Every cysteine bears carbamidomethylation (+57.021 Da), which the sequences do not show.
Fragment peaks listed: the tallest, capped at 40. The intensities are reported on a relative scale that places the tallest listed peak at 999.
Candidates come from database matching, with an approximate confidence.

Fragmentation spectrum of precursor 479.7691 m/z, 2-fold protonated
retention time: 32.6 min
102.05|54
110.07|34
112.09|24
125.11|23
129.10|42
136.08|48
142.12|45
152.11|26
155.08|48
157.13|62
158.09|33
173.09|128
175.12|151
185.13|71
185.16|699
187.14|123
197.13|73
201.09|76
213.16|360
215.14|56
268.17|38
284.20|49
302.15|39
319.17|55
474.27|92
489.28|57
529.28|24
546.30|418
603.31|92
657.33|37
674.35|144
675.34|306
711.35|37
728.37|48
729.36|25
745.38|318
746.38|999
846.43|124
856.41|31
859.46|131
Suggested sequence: VLAEGGLGSR (99%)
Elemental formula: C40H71N13O14
Theoretical neutral mass: 957.5243 Da
Precursor mass error: -0.7 ppm
Observed mass: 957.524 Da
What each peak is: 175.12 = y_1 | 319.17 = y_3 | 489.28 = y_5 | 546.30 = y_6 | 675.34 = y_7 | 746.38 = y_8 | 859.46 = y_9 | 213.16 = b_2 | 284.20 = b_3 | 158.09 = y_1-17 | 302.15 = y_3-17 | 529.28 = y_6-17 | 657.33 = y_7-18 | 728.37 = y_8-18 | 185.16 = a_2 | 157.13 = int. LA-28 | 173.09 = int. AE-28 | 185.13 = int. LA | 201.09 = int. AE | 102.05 = imm E | 112.09 = imm R-17

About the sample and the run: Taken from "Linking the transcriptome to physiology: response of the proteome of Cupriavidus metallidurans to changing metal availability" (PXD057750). Sample origin: Cupriavidus metallidurans CH34. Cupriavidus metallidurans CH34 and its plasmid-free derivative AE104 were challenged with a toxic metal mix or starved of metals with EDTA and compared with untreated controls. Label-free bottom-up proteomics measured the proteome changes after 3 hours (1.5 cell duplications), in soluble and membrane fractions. Conditions of this sample: medium: Tris-buffered mineral salt medium with sodium gluconate. Enzyme: trypsin. Instrument used: Orbitrap Exploris 480. Fragmentation used: HCD.